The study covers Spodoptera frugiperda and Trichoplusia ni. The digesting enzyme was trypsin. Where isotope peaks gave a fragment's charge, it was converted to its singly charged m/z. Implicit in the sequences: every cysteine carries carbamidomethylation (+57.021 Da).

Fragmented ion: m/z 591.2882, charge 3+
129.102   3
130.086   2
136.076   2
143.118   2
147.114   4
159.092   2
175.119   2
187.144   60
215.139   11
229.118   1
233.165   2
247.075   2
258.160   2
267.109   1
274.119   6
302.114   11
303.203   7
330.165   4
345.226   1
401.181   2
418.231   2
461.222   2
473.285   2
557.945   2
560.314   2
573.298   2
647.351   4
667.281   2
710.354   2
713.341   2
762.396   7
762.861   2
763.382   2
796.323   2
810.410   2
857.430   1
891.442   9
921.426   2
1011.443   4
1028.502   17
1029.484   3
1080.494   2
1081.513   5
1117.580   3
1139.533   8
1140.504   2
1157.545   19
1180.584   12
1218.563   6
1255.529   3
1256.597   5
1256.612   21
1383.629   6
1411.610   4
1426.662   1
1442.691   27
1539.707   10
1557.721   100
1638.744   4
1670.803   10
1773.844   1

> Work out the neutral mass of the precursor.
Mass (neutral) 1770.843 Da, computed as (m/z − 1.00728) × 3.

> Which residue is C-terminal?
It is lysine (K).

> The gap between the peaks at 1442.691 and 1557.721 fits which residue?
The residue mass of aspartate (D) is 115.027, which matches the gap of 115.030.

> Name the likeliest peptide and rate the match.
TLDWVEHESKEDGVK
How sure: 99%

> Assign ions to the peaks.
* 129.102 = y1-H2O
* 130.086 = y1-NH3
* 147.114 = y1
* 159.092 = imm. W
* 187.144 = a2
* 215.139 = b2
* 229.118 = int. LD
* 267.109 = int. EH
* 274.119 = int. DW-CO
* 302.114 = int. DW
* 303.203 = y3
* 330.165 = b3
* 401.181 = int. DWV
* 418.231 = y4
* 713.341 = y12-NH3++
* 762.396 = y7
* 891.442 = y8
* 1028.502 = y9
* 1139.533 = y10-H2O
* 1157.545 = y10
* 1256.612 = y11
* 1442.691 = y12
* 1539.707 = y13-H2O
* 1557.721 = y13
* 1670.803 = y14

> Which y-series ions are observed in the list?
y1, y3, y4, y7, y8, y9, y10, y11, y12, y13 and y14.

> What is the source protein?
Proteasome assembly chaperone 2 (LOC113499418, A0A7E5W500, Trichoplusia ni), residues 153 to 167.